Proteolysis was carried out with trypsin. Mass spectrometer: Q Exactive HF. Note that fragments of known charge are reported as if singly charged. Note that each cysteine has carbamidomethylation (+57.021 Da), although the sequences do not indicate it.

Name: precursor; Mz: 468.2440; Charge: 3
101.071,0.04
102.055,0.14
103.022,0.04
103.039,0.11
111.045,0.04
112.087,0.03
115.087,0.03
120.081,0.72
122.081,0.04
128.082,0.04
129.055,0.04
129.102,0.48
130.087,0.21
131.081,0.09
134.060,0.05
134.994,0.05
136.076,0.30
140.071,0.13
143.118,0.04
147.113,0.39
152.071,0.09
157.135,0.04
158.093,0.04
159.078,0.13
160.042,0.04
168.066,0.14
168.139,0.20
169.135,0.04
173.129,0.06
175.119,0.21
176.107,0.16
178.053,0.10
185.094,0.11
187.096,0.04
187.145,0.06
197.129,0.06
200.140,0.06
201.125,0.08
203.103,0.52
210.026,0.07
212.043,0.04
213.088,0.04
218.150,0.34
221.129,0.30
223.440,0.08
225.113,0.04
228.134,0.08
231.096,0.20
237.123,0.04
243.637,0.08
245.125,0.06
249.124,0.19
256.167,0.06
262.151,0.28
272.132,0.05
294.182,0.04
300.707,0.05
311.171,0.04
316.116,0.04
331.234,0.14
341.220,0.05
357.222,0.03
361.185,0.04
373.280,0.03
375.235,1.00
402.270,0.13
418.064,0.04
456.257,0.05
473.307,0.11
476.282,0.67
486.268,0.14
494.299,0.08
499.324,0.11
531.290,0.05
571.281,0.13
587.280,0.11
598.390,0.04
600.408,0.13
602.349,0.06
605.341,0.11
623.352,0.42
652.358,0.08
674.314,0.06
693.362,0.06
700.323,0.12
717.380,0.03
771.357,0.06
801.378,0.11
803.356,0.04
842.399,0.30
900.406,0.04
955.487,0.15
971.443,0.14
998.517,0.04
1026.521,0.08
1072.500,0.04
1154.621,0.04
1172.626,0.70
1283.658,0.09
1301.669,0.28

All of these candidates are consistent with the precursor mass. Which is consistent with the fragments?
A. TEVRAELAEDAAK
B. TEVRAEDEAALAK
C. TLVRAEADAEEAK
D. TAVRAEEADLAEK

B, peptide TEVRAEDEAALAK. Ion types: b and y; matched: 8 for A, 14 for B, 3 for C and 2 for D.

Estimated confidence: confident, 99%
Matched peaks: 147.113 y1, 218.150 y2, 331.234 y3, 402.270 y4, 473.307 y5, 602.349 y6, 717.380 y7, 1172.626 y11, 1301.669 y12, 231.096 b2, 486.268 b4, 243.637 b4(2+), 801.378 b7, 1072.500 b10, 129.102 y1-18, 130.087 y1-17, 200.140 y2-18, 201.125 y2-17, 1154.621 y11-18, 1283.658 y12-18, 213.088 b2-18, 203.103 a2, 256.167 internal-AAL, 316.116 internal-AED, 456.257 internal-EVRA, 102.055 imm. E, 112.087 imm. R-17